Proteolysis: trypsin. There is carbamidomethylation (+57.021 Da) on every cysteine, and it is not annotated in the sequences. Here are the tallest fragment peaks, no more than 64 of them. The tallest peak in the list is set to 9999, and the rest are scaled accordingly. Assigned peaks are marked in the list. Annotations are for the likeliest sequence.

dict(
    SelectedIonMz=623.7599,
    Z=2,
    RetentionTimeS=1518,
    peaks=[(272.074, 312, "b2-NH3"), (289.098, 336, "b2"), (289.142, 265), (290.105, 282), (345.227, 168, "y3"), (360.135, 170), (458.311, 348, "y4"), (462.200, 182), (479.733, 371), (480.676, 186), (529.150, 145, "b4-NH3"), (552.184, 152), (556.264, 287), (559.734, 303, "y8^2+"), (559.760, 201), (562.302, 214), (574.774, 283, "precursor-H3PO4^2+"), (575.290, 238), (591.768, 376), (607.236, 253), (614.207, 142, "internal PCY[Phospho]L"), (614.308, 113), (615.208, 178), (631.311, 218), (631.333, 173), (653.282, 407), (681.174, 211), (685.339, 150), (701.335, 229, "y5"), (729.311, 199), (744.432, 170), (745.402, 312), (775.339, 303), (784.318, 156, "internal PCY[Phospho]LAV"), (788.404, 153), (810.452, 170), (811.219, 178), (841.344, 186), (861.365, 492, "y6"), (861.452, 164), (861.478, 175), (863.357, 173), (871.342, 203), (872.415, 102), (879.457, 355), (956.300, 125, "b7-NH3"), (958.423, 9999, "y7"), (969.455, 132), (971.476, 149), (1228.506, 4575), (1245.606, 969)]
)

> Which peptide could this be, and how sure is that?
QCPCY[Phospho]LAVR - 99%